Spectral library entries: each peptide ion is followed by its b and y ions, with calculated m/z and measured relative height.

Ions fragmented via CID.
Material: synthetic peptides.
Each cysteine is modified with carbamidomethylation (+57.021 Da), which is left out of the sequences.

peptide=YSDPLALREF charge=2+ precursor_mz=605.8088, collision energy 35
251.103 13.9 <b2>; 295.129 2.3 <y2>; 318.179 0.1 <y5++>
366.130 29.5 <b3>; 423.248 33.2 <y7++>; 451.230 58.4 <y3>
458.748 3.9 <b8++>; 463.182 4.3 <b4>; 480.761 35.0 <y8++>
523.269 32.9 <b9++>; 564.314 55.3 <y4>; 576.266 23.1 <b5>
635.351 41.0 <y5>; 647.304 28.3 <b6>; 748.435 9.2 <y6>
760.388 36.6 <b7>; 845.488 100.0 <y7>; 916.489 18.9 <b8>
960.515 39.5 <y8>; 1045.531 8.6 <b9>; 1047.547 6.4 <y9>

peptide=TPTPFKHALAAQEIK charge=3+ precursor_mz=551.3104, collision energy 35
195.123 0.8 <y3++>; 199.108 11.4 <b2>; 259.153 0.6 <y4++>
260.197 21.5 <y2>; 300.155 5.2 <b3>; 330.190 0.9 <y6++>
336.689 0.6 <b6++>; 389.239 8.2 <y3>; 397.208 1.1 <b4>
405.219 4.7 <b7++>; 422.250 4.0 <y8++>; 440.737 24.1 <b8++>
490.780 13.8 <y9++>; 497.279 37.1 <b9++>; 517.298 13.3 <y4>
532.798 27.9 <b10++>; 544.277 3.3 <b5>; 554.827 1.1 <y10++>
568.317 5.0 <b11++>; 588.335 22.9 <y5>; 628.362 4.3 <y11++>
632.346 6.0 <b12++>; 659.372 53.3 <y6>; 672.372 9.6 <b6>
676.888 100.0 <y12++>; 696.867 60.3 <b13++>; 727.412 52.2 <y13++>
753.409 14.2 <b14++>; 772.456 31.4 <y7>; 775.938 6.3 <y14++>
809.430 0.9 <b7>; 843.493 15.9 <y8>; 880.468 2.1 <b8>
980.552 4.9 <y9>; 993.552 0.7 <b9>; 1064.589 0.8 <b10>
1108.647 0.7 <y10>; 1135.626 0.7 <b11>

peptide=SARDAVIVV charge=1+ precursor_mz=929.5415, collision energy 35
315.178 11.1 <b3>; 330.239 0.2 <y3>; 429.307 1.0 <y4>
430.204 40.2 <b4>; 500.344 0.9 <y5>; 501.242 13.1 <b5>
600.310 26.8 <b6>; 615.371 0.2 <y6>; 713.394 56.9 <b7>
771.472 10.5 <y7>; 812.462 100.0 <b8>; 842.509 3.5 <y8>

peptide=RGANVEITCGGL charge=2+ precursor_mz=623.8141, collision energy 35
189.123 1.7 <y2>; 214.130 0.3 <b2>; 246.145 9.3 <y3>
285.167 0.8 <b3>; 314.164 0.3 <b6++>; 370.706 0.3 <b7++>
399.210 2.9 <b4>; 406.175 41.9 <y4>; 421.230 7.0 <b8++>
498.278 22.9 <b5>; 501.245 7.4 <b9++>; 507.223 80.5 <y5>
529.756 19.5 <b10++>; 558.267 65.0 <b11++>; 627.321 0.5 <b6>
740.405 100.0 <b7>; 749.350 16.5 <y7>; 841.453 47.5 <b8>
848.418 2.2 <y8>; 962.461 0.9 <y9>; 1001.483 30.3 <b9>
1033.498 0.3 <y10>; 1058.505 10.4 <b10>; 1115.526 10.0 <b11>

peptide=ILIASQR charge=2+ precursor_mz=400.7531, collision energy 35
175.119 3.2 <y1>; 227.175 82.8 <b2>; 231.127 0.1 <y4++>
287.669 10.3 <y5++>; 303.178 1.7 <y2>; 340.259 12.1 <b3>
344.211 2.2 <y6++>; 390.210 9.0 <y3>; 411.297 4.1 <b4>
461.247 25.8 <y4>; 498.329 6.1 <b5>; 574.331 100.0 <y5>
626.387 1.1 <b6>; 687.415 4.2 <y6>

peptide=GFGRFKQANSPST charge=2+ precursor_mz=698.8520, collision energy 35
205.097 0.6 <b2>; 207.098 2.2 <y2>; 262.119 0.8 <b3>
304.150 62.3 <y3>; 347.195 0.8 <b6++>; 391.182 21.6 <y4>
411.224 2.3 <b7++>; 416.712 1.0 <y8++>; 418.220 20.8 <b4>
446.743 3.2 <b8++>; 490.246 3.0 <y9++>; 503.764 9.9 <b9++>
505.225 4.3 <y5>; 547.281 27.2 <b10++>; 565.288 15.3 <b5>
568.296 4.1 <y10++>; 576.262 10.0 <y6>; 595.807 26.4 <b11++>
596.807 27.1 <y11++>; 639.323 35.4 <b12++>; 670.341 5.1 <y12++>
693.383 20.3 <b6>; 704.321 3.2 <y7>; 821.442 58.5 <b7>
832.416 9.3 <y8>; 892.479 42.3 <b8>; 979.484 11.7 <y9>
1006.522 68.8 <b9>; 1093.554 100.0 <b10>; 1135.585 1.3 <y10>
1190.607 0.5 <b11>; 1192.607 3.2 <y11>; 1277.639 0.2 <b12>

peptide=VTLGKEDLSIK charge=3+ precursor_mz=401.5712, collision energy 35
147.113 0.3 <y1>; 174.118 0.5 <y3++>; 201.123 11.1 <b2>
230.660 0.1 <y4++>; 250.166 0.1 <b5++>; 260.197 0.2 <y2>
288.174 0.1 <y5++>; 314.207 0.1 <b3>; 347.229 1.1 <y3>
352.695 0.1 <y6++>; 371.229 0.2 <b4>; 372.200 1.0 <b7++>
416.742 0.5 <y7++>; 428.742 0.3 <b8++>; 445.253 9.3 <y8++>
460.313 1.1 <y4>; 472.258 0.1 <b9++>; 499.324 0.1 <b5>
501.795 100.0 <y9++>; 528.800 0.3 <b10++>; 552.319 21.6 <y10++>
575.340 0.3 <y5>; 628.366 0.1 <b6>; 704.383 0.4 <y6>
743.393 0.2 <b7>; 832.477 0.1 <y7>; 856.477 0.1 <b8>
889.499 0.1 <y8>; 943.509 0.1 <b9>; 1002.583 0.1 <y9>